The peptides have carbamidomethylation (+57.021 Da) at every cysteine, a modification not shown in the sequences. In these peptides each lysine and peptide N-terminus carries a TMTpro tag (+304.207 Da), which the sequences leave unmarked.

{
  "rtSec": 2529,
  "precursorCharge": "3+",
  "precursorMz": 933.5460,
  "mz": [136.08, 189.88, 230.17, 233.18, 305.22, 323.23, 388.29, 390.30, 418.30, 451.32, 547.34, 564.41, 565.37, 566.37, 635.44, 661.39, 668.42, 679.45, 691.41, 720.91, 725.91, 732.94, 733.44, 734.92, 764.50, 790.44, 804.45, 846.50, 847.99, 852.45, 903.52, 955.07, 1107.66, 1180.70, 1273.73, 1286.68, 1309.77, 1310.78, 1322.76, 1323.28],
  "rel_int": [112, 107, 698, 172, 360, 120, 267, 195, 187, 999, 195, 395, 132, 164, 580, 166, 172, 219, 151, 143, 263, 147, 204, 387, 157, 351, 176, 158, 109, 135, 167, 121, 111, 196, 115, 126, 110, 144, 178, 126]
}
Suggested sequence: IENELKEINTNQEALK - almost certain, 99%
Formula: C104[13C]21H211N25[15N]6O39; Precursor error: +5.5 ppm; Matched intensity: 45%; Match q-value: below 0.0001; Order not shown by the fragments: E4-L5, I8-N9, T10-Q12
Peak annotations:
305.22: intact tag
390.30: a1
418.30: b1
451.32: y1
547.34: b2
564.41: y2
635.44: y3
661.39: b3
668.42: b6(2+)
732.94: b7(2+)
733.44: b7(2+)+i
764.50: y4
846.50: b9(2+)
903.52: b5

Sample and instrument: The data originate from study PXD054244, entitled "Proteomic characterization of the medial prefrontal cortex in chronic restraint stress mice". Biological source: Mus musculus. The sample: material: medial prefrontal cortex. The peptides come from proteins digested with trypsin. Instrument: Orbitrap Fusion Lumos.